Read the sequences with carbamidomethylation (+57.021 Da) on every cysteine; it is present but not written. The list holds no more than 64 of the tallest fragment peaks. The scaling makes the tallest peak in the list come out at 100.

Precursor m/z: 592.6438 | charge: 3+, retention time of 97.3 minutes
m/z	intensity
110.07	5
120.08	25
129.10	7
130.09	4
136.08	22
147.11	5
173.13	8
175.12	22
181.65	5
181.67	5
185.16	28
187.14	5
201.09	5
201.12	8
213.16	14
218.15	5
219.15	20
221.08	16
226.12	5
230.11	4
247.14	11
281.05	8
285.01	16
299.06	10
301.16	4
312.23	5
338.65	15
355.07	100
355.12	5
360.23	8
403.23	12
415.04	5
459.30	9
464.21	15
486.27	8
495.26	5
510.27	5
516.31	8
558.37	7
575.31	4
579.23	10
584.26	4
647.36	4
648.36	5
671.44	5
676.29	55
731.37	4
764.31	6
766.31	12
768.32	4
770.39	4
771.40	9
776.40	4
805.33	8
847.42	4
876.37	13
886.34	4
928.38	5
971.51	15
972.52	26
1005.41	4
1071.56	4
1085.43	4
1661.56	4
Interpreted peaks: 175.12 (y1+ +R), 464.21 (y4+ +SSD), 579.23 (y5+ +D), 676.29 (y6+ +P), 338.65 (y6++), 805.33 (y7+ +E), 876.37 (y8+ +A), 247.14 (b2+ +FV), 360.23 (b3+ +L), 459.30 (b4+ +V), 558.37 (b5+ +V), 219.15 (a2+), 312.23 (int VLV), 120.08 (imm(F))
What it could be:
#1 FVLVVLTQAEPDSSDR [99%]
PTMs: none; Elemental formula: C78H126N20O27; Calculated mass: 1774.9101 Da; Bond coverage: 10 of 15; From protein: Conserved protein (Rv3747, O69714); Observed mass: 1774.910 Da; Order taken from the database: F1-V2, L6-Q8, S13-D15

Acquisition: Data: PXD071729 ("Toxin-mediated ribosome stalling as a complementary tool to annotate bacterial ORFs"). The origin of the sample is Mycobacterium tuberculosis H37Rv. Cleavage enzyme: trypsin. Tandem mass spectra were obtained on Orbitrap Eclipse.